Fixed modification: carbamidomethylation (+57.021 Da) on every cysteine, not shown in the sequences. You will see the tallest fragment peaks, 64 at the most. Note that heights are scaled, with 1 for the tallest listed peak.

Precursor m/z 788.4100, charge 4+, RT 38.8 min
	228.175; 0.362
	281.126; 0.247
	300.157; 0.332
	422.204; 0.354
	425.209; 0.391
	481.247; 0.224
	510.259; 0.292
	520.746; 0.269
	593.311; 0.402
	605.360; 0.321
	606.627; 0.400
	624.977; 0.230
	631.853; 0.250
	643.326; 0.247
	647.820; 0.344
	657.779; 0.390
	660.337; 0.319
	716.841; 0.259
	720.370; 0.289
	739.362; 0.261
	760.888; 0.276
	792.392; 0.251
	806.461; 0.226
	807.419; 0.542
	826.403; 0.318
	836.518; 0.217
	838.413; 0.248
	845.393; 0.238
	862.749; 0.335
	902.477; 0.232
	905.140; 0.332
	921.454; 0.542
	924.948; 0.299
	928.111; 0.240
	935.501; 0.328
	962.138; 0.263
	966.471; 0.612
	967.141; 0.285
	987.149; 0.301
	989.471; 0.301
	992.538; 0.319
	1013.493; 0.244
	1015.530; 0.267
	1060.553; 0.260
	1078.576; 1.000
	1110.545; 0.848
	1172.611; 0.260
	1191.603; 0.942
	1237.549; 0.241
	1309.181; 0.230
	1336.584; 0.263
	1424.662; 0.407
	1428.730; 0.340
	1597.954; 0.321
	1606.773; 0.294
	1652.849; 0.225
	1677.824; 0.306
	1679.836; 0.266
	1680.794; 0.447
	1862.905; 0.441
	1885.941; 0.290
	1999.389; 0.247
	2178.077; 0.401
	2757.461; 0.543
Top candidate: not identified

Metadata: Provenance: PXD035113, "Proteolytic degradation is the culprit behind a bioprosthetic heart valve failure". In terms of species, the sample is from Homo sapiens. The digesting enzyme was trypsin. Instrument | maXis.